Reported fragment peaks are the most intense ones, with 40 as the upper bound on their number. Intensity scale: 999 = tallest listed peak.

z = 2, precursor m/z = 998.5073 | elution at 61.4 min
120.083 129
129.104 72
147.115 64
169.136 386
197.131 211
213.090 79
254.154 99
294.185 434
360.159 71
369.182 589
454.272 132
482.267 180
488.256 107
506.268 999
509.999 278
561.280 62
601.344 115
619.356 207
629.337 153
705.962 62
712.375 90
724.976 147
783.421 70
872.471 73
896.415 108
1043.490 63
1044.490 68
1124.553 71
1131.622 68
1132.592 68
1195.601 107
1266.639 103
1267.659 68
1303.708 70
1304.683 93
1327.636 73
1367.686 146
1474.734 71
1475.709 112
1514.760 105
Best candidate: PVGDLFTAAMNM(+15.99)ILPDFK
Match confidence: 50%
Could also be: PVGDLFTAAM(+15.99)NMILPDFK 50%
Protein match: Interleukin-17 receptor A (IL17RA, Q96F46); Position in protein: 474-491; Species: Homo sapiens; Neutral mass: 1995.000 Da
Assigned peaks for the first candidate: imm F = 120.083, y1-H2O = 129.104, y1 = 147.115, a2 = 169.136, b2 = 197.131, PD internal = 213.090, b3 = 254.154, y2 = 294.185, PDF internal = 360.159, b4 = 369.182, a5 = 454.272, b5 = 482.267, y4-H2O = 488.256, y4 = 506.268, y5-H2O = 601.344, y5 = 619.356, b6 = 629.337, b7-H2O = 712.375, b8-H2O = 783.421, b9 = 872.471, y9 = 1124.553, y10 = 1195.601, y11 = 1266.639, y12 = 1367.686, y13 = 1514.760

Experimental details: The analysed material came from Homo sapiens. Digestion protease: trypsin. How were the ions fragmented? By HCD.